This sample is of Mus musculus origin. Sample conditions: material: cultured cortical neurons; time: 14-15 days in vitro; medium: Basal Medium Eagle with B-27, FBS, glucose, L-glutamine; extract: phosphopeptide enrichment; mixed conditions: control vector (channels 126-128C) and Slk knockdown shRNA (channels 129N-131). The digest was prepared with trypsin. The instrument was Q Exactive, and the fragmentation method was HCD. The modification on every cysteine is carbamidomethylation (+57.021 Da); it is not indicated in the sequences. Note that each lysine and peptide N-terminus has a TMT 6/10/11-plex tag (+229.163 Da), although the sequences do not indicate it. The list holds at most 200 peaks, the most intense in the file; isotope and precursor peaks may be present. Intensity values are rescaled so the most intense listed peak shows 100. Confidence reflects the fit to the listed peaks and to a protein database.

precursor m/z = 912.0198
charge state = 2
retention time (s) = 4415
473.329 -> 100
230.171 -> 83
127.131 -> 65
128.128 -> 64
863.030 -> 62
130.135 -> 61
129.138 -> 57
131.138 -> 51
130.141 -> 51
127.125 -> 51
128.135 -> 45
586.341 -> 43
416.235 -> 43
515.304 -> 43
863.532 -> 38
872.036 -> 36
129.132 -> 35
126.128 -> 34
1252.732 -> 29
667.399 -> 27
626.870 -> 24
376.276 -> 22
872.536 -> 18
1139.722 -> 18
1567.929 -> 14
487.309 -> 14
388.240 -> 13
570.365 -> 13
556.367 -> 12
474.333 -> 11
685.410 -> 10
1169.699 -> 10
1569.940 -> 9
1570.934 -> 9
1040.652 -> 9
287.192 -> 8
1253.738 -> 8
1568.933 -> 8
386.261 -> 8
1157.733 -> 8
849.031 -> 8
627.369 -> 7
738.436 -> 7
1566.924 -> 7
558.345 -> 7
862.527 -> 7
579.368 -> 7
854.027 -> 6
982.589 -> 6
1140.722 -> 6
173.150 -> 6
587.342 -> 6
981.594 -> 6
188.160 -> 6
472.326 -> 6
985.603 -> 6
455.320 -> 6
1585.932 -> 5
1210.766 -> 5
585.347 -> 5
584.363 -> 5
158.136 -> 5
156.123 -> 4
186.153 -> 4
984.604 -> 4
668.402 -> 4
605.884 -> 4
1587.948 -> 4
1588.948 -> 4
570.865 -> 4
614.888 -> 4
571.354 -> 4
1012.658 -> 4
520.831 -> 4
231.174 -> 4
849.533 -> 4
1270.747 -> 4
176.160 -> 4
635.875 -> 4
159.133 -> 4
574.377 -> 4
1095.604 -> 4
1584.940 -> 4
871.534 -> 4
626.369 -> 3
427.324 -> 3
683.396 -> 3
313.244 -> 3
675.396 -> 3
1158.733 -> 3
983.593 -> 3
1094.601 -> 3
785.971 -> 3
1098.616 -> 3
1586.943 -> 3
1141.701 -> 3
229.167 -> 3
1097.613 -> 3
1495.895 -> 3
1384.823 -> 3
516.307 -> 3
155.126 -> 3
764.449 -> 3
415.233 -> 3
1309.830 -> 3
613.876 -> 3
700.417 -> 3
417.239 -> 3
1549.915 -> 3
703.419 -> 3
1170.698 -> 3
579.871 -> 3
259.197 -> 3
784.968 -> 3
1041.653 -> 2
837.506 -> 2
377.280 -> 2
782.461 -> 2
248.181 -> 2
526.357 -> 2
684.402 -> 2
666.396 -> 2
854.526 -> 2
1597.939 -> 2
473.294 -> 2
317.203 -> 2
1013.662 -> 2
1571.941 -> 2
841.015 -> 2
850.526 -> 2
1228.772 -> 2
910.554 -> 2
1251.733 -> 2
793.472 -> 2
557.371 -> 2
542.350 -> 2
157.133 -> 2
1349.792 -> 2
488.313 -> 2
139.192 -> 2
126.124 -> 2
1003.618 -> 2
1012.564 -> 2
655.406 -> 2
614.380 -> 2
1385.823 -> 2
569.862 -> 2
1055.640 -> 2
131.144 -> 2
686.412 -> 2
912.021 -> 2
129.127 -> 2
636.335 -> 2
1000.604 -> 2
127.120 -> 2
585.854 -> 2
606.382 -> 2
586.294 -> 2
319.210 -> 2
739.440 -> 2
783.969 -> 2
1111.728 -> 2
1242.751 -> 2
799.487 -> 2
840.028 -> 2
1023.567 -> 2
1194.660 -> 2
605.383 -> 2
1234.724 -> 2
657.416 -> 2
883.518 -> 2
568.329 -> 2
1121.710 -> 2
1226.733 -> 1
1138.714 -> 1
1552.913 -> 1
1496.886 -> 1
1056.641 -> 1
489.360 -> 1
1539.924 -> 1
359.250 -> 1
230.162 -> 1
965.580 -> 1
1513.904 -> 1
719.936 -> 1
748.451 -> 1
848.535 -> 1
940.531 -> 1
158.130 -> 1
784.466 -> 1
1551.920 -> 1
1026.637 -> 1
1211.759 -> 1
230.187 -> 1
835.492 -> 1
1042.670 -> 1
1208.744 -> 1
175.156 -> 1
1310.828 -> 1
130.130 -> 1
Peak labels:
mz,ion
376.28,y1 +K
473.33,y2 +P
287.19,b1 +G
416.24,b2 +E
515.30,b3 +V
586.34,b4 +A
683.40,b5 +P
1040.65,b6 +K
520.83,b6(2+)
1169.70,b7 +E
585.35,b7(2+)
359.25,y1-NH3
455.32,y2-H2O
556.37,y3-H3PO4
636.34,y3-H2O
685.41,y4-H3PO4
1042.67,y5-H3PO4
1139.72,y6-H3PO4
570.37,y6-H3PO4(2+)
1210.77,y7-H3PO4
605.88,y7-H3PO4(2+)
1309.83,y8-H3PO4
719.94,y9-H3PO4(2+)
568.33,b4-H2O
1252.73,b8-H3PO4
626.87,b8-H3PO4(2+)
1349.79,b9-H3PO4
675.40,b9-H3PO4(2+)
259.20,a1
388.24,a2
487.31,a3
558.35,a4
1012.66,a6
1141.70,a7
863.03,p-H3PO4(2+)
912.02,p(2+)
526.36,internal APK
584.36,internal PKE
230.17,cleaved tag
126.12,tag reporter
126.13,tag reporter
127.12,tag reporter
127.13,tag reporter
127.13,tag reporter
128.13,tag reporter
128.14,tag reporter
129.13,tag reporter
129.13,tag reporter
129.14,tag reporter
130.13,tag reporter
130.14,tag reporter
130.14,tag reporter
131.14,tag reporter
131.14,tag reporter
231.17,cleaved tag iso1
377.28,y1 iso1
417.24,b2 iso1
474.33,y2 iso1
488.31,a3 iso1
516.31,b3 iso1
557.37,y3-H3PO4 iso1
570.87,y6-H3PO4(2+) iso1
585.85,b7(2+) iso1
587.34,b4 iso1
606.38,y7-H3PO4(2+) iso1
627.37,b8-H3PO4(2+) iso1
684.40,b5 iso1
686.41,y4-H3PO4 iso1
863.53,p-H3PO4(2+) iso1
1013.66,a6 iso1
1041.65,b6 iso1
1140.72,y6-H3PO4 iso1
1170.70,b7 iso1
1211.76,y7-H3PO4 iso1
1253.74,b8-H3PO4 iso1
1310.83,y8-H3PO4 iso1
Best candidate: GEVAPKET(ph)PK (99%)
Modifications: phosphorylation on T8
Chemical formula: C70[13C]12H139N15[15N]3O25P
Monoisotopic mass: 1822.0210 Da
Cleavages seen: 9 of 9
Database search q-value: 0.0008
Protein: MARCKS-related protein (Marcksl1, P28667)
Location: 78-87
Species: Mus musculus
Observed mass: 1822.025 Da